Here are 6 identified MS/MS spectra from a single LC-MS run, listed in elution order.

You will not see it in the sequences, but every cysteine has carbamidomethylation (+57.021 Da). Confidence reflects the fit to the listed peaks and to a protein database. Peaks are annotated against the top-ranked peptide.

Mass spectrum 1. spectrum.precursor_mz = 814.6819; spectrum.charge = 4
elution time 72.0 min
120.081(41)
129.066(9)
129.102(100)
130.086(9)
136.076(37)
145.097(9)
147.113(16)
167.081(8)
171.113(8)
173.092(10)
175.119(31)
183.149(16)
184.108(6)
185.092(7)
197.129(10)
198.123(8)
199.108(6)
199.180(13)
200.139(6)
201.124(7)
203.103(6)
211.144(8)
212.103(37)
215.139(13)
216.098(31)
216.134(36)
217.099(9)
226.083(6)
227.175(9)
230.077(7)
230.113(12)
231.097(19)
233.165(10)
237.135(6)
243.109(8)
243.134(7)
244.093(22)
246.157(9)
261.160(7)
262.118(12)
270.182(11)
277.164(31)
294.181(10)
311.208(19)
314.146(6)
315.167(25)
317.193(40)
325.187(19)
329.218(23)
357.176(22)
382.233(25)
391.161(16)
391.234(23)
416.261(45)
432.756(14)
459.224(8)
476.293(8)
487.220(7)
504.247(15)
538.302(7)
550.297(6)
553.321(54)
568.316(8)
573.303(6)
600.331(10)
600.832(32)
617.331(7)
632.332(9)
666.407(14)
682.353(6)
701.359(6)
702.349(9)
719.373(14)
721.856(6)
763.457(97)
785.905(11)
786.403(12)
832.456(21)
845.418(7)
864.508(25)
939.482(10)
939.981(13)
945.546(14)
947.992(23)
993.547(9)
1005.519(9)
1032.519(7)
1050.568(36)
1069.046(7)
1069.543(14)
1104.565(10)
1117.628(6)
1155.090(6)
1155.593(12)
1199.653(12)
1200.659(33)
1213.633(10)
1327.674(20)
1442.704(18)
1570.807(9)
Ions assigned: {"763.457": "y7", "553.321": "y5", "416.261": "y4", "120.081": "imm F", "317.193": "y3", "136.076": "imm Y", "212.103": "int. NP", "1050.568": "y10", "216.134": "b2", "216.098": "int. NE-CO", "277.164": "y5++", "175.119": "y1", "382.233": "y7++", "864.508": "y8", "947.992": "y17++", "329.218": "b3", "244.093": "int. NE", "357.176": "int. NEL", "832.456": "b7", "1327.674": "y12", "231.097": "int. ET", "311.208": "b3-H2O", "325.187": "int. PNL", "1442.704": "y13", "183.149": "int. PL-CO", "391.161": "int. FNE", "504.247": "int. LFNE", "432.756": "y8++", "719.373": "b6", "945.546": "b8", "1069.543": "y20++ isotope", "666.407": "y6", "939.981": "y17-NH3++ isotope", "215.139": "int. IT", "199.180": "int. LI-CO", "262.118": "int. FN", "230.113": "int. TAG", "1155.593": "y22++ isotope", "1213.633": "y11", "1104.565": "y21++", "197.129": "int. IT-H2O", "939.482": "y17-NH3++", "173.092": "int. TA", "233.165": "int. LF-CO", "1570.807": "b15", "227.175": "int. LI", "145.097": "int. TA-CO", "632.332": "y17+++", "129.066": "int. AG", "702.349": "b6-NH3", "217.099": "int. NE-CO isotope", "246.157": "y2", "993.547": "y9", "171.113": "int. VA", "243.109": "int. GAN", "198.123": "b2-H2O", "476.293": "b4", "211.144": "int. PL", "230.077": "int. DN", "1069.046": "y20++", "243.134": "int. EL", "261.160": "int. LF", "682.353": "int. PNLKDN", "237.135": "int. HV", "721.856": "y13++", "203.103": "int. ET-CO", "184.108": "int. NP-CO", "701.359": "b6-H2O", "314.146": "int. AGAN", "573.303": "b5-NH3", "1117.628": "b10", "199.108": "b2-NH3", "226.083": "int. NE-H2O", "1155.090": "y22++"}
Candidate peptides:
1. SKLFNELITAGANPNLKDNYGETPLHVAAR with an M+2 precursor (0.99)
Backbone bonds with an ion: 23 of 29
Order taken from the database: S1-K2, N5-E6, G11-N13, P14-N15, L16-K17

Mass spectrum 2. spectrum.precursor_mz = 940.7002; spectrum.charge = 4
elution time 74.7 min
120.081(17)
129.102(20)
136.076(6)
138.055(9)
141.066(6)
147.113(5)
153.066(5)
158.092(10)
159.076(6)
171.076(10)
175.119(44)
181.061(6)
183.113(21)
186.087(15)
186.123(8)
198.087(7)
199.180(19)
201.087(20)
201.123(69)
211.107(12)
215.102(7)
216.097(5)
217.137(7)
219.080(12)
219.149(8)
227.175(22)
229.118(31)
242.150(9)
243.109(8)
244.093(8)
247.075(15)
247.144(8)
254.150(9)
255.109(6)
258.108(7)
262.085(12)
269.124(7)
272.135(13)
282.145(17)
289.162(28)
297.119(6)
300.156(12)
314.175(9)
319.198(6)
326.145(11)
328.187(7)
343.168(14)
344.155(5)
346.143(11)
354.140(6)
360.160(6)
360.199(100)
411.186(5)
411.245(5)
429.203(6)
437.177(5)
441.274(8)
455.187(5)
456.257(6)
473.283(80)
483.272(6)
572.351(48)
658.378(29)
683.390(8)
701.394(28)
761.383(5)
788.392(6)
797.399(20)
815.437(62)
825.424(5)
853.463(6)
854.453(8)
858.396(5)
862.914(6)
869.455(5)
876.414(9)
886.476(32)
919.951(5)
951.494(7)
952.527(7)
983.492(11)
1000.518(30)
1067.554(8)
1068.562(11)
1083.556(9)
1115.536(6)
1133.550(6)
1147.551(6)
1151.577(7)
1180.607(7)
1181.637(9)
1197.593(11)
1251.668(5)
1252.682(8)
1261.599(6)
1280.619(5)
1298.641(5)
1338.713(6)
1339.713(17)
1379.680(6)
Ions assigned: {"360.199": "y3", "473.283": "y4", "201.123": "a2", "815.437": "y7", "572.351": "y5", "175.119": "y1", "886.476": "y8", "229.118": "b2", "1000.518": "y9", "289.162": "y2", "701.394": "y6", "201.087": "int. AE", "797.399": "b14++", "282.145": "b3-H2O", "120.081": "imm F", "186.087": "int. QG", "247.075": "int. DM", "343.168": "y3-NH3", "272.135": "y2-NH3", "300.156": "b3", "219.080": "int. DM-CO", "262.085": "int. NM(ox)", "211.107": "b2-H2O", "983.492": "b17++", "1197.593": "y11-CH4SO", "346.143": "int. VDM", "158.092": "y1-NH3", "1083.556": "y10-CH4SO", "242.150": "int. IQ", "876.414": "b8", "247.144": "int. FV", "219.149": "int. FV-CO", "683.390": "y6-H2O", "244.093": "int. NE", "186.123": "int. GK", "243.109": "int. QGG", "215.102": "int. VD", "198.087": "int. TN-H2O", "258.108": "int. AEG", "456.257": "y4-NH3", "429.203": "b4", "862.914": "b15++", "1379.680": "b12", "141.066": "int. GT-H2O", "1133.550": "b10", "360.160": "int. DMI", "1147.551": "y10", "159.076": "int. GT", "1261.599": "y11", "1115.536": "b10-H2O", "788.392": "b14-H2O++", "761.383": "b7", "1280.619": "b11", "869.455": "y8-NH3", "216.097": "int. TN", "411.186": "b4-H2O", "1298.641": "y12-CH4SO", "858.396": "b8-H2O"}
Candidate peptides:
1. EVAEGKFDKEFVVDMIQGGAGTSTNM(ox)NANEVIANR with an M+2 precursor (0.85)
2. EVAEGKFDKEFVVDMIQ(deam)GGAGTSTNM(ox)NANEVIANR with an M+1 precursor (0.10)
A deamidated peptide is hard to tell from a heavier isotope of the unmodified one.
Backbone bonds with an ion: 22 of 34
Order taken from the database: E1-V2, G5-F7, K9-E10, V13-D14, I16-Q17, G18-T24

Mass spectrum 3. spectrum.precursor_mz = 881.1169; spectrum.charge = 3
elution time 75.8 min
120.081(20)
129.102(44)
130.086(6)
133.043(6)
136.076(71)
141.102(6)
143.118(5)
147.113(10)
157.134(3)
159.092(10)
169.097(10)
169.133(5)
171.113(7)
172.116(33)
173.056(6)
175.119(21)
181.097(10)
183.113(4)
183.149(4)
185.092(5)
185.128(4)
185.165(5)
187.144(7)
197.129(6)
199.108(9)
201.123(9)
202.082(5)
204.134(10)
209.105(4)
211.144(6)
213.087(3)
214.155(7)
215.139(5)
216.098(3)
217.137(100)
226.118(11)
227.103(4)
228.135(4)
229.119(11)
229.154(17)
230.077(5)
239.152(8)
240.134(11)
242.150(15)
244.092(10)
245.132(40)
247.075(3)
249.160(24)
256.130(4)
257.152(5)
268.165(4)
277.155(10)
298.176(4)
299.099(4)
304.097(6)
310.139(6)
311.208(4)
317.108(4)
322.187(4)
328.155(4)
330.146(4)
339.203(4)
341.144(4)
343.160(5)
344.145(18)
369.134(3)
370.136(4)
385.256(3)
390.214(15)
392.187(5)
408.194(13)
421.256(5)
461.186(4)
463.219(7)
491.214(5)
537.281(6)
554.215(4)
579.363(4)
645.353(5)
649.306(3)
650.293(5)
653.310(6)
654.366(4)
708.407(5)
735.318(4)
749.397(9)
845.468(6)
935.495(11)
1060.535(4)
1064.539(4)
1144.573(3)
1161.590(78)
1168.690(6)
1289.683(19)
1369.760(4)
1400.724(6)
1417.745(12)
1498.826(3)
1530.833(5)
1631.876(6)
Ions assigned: {"217.137": "a2", "1161.590": "y10", "136.076": "imm Y", "245.132": "b2", "249.160": "int. IY-CO", "175.119": "y1", "120.081": "imm F", "1289.683": "y11", "242.150": "int. LQ", "408.194": "b3", "1417.745": "y12", "935.495": "y8", "229.119": "int. LD", "277.155": "int. IY", "749.397": "y6", "199.108": "int. PE-CO", "201.123": "int. LD-CO", "214.155": "int. LQ-CO", "171.113": "int. VA", "187.144": "int. TL-CO", "1631.876": "y14", "1400.724": "y12-NH3", "197.129": "int. TL-H2O", "343.160": "int. LDN", "1530.833": "y13", "421.256": "y3", "215.139": "int. TL", "230.077": "int. DN", "143.118": "int. VA-CO", "202.082": "int. NS", "322.187": "y2", "1060.535": "y19++", "1064.539": "y9", "317.108": "int. DNS", "227.103": "int. PE", "299.099": "int. DNS-H2O", "1144.573": "y10-NH3"}
Candidate peptides:
1. MIYLDNSATTLQKPESVAQEVFR with an M+1 precursor (0.99)
Backbone bonds with an ion: 14 of 22
Order taken from the database: M1-I2, D5-T9, S16-V17, A18-E20

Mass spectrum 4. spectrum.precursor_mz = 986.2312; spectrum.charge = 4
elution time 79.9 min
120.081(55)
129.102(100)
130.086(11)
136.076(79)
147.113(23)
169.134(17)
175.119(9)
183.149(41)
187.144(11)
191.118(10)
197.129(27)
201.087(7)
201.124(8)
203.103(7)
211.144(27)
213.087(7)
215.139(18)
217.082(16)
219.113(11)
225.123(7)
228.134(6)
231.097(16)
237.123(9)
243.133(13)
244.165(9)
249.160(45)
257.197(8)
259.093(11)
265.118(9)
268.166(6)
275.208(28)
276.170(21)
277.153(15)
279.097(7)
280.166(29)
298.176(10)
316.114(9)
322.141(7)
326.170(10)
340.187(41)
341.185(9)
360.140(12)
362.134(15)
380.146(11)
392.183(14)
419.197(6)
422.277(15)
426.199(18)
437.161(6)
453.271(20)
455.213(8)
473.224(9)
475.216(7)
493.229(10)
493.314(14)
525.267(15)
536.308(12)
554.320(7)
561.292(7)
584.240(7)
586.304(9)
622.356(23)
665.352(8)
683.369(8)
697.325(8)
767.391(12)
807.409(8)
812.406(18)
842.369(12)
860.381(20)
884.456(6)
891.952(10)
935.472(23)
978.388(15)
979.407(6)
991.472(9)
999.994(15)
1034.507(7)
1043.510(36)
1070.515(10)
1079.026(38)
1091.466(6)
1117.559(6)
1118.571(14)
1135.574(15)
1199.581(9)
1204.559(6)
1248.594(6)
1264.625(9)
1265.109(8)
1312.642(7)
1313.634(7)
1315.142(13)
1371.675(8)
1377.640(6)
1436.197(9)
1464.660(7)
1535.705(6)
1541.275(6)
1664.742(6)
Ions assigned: {"129.102": "y1-H2O", "136.076": "imm Y", "120.081": "imm F", "249.160": "a2", "183.149": "int. PI-CO", "340.187": "int. PIE", "1079.026": "y19++", "1043.510": "y18++", "275.208": "y2", "211.144": "int. PI", "197.129": "int. LT-H2O", "622.356": "y5", "147.113": "y1", "935.472": "y16++", "276.170": "int. FK", "453.271": "int. PIEL", "860.381": "b7", "215.139": "int. LT", "231.097": "int. TE", "217.082": "int. DT", "277.153": "b2", "422.277": "y3", "1135.574": "y20++", "999.994": "y17++", "362.134": "int. YDT-H2O", "493.314": "y4", "392.183": "b3", "243.133": "int. IE", "1315.142": "y23++", "842.369": "b7-H2O", "360.140": "int. TEE", "380.146": "int. YDT", "130.086": "y1-NH3", "219.113": "int. AF", "259.093": "int. EE", "187.144": "int. LT-CO", "493.229": "b4", "191.118": "int. AF-CO", "891.952": "y15++", "1070.515": "b9", "237.123": "int. TY-CO", "1264.625": "y22++", "265.118": "int. TY", "1436.197": "y25++", "316.114": "int. DEA", "473.224": "int. ELTE", "991.472": "y17-NH3++", "201.124": "int. TV", "1371.675": "y24++", "257.197": "y2-H2O", "554.320": "int. PIELT", "1313.634": "b11 isotope", "1034.507": "y18-H2O++", "225.123": "int. IE-H2O", "201.087": "int. EA", "279.097": "int. YD", "1312.642": "b11", "213.087": "int. TE-H2O", "322.141": "int. TYG", "475.216": "b4-H2O", "203.103": "int. TE-CO", "884.456": "y7", "1541.275": "y27++"}
Candidate peptides:
1. LYDTYGFPIELTEELASESGLTVNREEFDEAFKK with an M+1 precursor (0.99)
Backbone bonds with an ion: 20 of 33
Order taken from the database: L1-Y2, Y5-F7, P8-I9, G20-E27, F28-D29

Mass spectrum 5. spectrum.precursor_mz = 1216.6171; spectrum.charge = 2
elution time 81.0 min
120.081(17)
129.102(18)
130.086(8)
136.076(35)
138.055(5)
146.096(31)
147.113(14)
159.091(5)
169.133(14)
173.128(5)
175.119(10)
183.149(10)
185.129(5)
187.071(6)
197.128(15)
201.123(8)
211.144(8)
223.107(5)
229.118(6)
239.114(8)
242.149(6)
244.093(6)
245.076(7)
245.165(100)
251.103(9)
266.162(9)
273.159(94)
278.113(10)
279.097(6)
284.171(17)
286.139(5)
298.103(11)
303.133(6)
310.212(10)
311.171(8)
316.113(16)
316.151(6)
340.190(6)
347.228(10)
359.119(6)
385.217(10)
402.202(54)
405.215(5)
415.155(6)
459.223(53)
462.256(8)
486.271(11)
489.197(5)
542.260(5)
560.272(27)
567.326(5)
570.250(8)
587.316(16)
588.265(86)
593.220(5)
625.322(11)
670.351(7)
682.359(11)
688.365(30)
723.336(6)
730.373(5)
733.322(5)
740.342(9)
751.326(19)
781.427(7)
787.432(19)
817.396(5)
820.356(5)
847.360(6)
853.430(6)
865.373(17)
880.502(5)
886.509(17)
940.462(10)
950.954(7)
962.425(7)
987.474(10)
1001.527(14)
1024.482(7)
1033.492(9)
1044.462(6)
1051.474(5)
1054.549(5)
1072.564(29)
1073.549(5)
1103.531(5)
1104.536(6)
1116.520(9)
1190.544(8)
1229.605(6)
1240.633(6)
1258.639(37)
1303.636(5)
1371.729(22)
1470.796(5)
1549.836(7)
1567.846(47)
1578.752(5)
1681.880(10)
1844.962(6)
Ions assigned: {"245.165": "a2", "273.159": "b2", "588.265": "b5", "402.202": "b3", "459.223": "b4", "1567.846": "y14", "1258.639": "y11", "136.076": "imm Y", "688.365": "y6", "1072.564": "y10", "560.272": "a5", "1371.729": "y12", "751.326": "b6", "787.432": "y7", "129.102": "y1-H2O", "865.373": "b7", "284.171": "y2", "886.509": "y8", "120.081": "imm F", "316.113": "int. EGE", "587.316": "y5", "197.128": "int. PV", "147.113": "y1", "1001.527": "y9", "169.133": "int. PV-CO", "486.271": "y4", "298.103": "int. EGE-H2O", "682.359": "int. PVLWAD", "385.217": "y3", "1681.880": "y15", "278.113": "int. YN", "310.212": "int. PVL", "266.162": "y2-H2O", "130.086": "y1-NH3", "201.123": "int. VT", "239.114": "int. TH", "311.171": "int. NPV", "570.250": "b5-H2O", "962.425": "b8", "670.351": "y6-H2O", "1549.836": "y14-H2O", "847.360": "b7-H2O", "187.071": "int. EG", "1240.633": "y11-H2O", "1844.962": "y16", "1044.462": "b9-NH3", "723.336": "a6", "1470.796": "y13", "173.128": "int. VT-CO", "567.326": "int. PVLWA", "733.322": "b6-H2O", "159.091": "imm W", "286.139": "int. ADV", "1054.549": "y10-H2O"}
Candidate peptides:
1. (+26)-VFEGEYNPVLWADVVTTTTHK (0.90)
Backbone bonds with an ion: 19 of 20
Order taken from the database: V1-F2

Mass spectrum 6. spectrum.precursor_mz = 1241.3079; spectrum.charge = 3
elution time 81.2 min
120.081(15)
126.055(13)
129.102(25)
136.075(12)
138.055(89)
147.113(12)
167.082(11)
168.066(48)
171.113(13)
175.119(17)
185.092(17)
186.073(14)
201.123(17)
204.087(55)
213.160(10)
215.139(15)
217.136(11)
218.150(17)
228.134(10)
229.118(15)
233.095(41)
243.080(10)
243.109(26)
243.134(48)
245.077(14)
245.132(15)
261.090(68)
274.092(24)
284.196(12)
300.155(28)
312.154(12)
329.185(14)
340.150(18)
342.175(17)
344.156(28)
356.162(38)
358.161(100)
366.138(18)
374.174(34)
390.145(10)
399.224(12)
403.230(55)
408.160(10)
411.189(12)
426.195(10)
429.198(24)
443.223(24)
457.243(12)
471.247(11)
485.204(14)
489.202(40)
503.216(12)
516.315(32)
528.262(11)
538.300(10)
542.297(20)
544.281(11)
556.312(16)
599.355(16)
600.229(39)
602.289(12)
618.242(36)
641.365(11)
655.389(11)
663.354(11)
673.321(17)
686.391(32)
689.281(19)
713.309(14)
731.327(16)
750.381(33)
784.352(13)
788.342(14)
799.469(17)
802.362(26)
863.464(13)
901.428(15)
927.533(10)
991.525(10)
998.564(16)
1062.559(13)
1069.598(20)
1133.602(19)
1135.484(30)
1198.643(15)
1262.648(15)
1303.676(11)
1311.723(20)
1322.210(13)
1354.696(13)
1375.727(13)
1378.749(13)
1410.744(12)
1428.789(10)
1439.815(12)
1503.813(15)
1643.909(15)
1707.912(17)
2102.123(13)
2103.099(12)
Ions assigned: {"358.161": "int. LED", "261.090": "b2", "403.230": "y4", "233.095": "a2", "489.202": "int. MLED", "600.229": "b5-H2O", "356.162": "b3-H2O", "618.242": "b5", "374.174": "b3", "750.381": "y7", "516.315": "y5", "344.156": "int. TGGQ", "300.155": "int. DIA", "802.362": "b7", "243.109": "int. GGQ", "129.102": "y1-H2O", "429.198": "int. EDIA", "1311.723": "y13-CH4SO", "1069.598": "y11-CH4SO", "1133.602": "y11", "340.150": "int. LED-H2O", "201.123": "y2-NH3", "218.150": "y2", "342.175": "int. GGQV", "1707.912": "y16", "799.469": "y8-CH4SO", "731.327": "b6", "998.564": "y10-CH4SO", "599.355": "y6-CH4SO", "1262.648": "y12", "901.428": "b8", "1503.813": "y14", "120.081": "imm F", "1643.909": "y16-CH4SO", "1198.643": "y12-CH4SO", "713.309": "b6-H2O", "329.185": "y3-NH3", "485.204": "b4-H2O", "1375.727": "y13", "1378.749": "y27-CH4SO++", "863.464": "y8", "784.352": "b7-H2O", "1062.559": "y10", "2102.123": "y20-CH4SO", "503.216": "b4", "284.196": "int. IAV", "399.224": "int. DIAV", "147.113": "y1", "1410.744": "y27++", "1439.815": "y14-CH4SO", "1303.676": "y25++", "471.247": "int. LEDI", "663.354": "y6", "243.080": "b2-H2O", "991.525": "y9"}
Candidate peptides:
1. EMLEDIAVLTGGQVVSEELGFKLEAAQISM(ox)LGQAK with an M+1 precursor (0.99)
Backbone bonds with an ion: 22 of 34
Order taken from the database: E1-M2, L9-T10, G11-L19, G20-F21, G32-Q33

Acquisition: The sample is from Treponema denticola ATCC 35405. Sample conditions: strain: ATCC 35405. Proteins were subjected to digestion with trypsin. Which instrument? Q Exactive.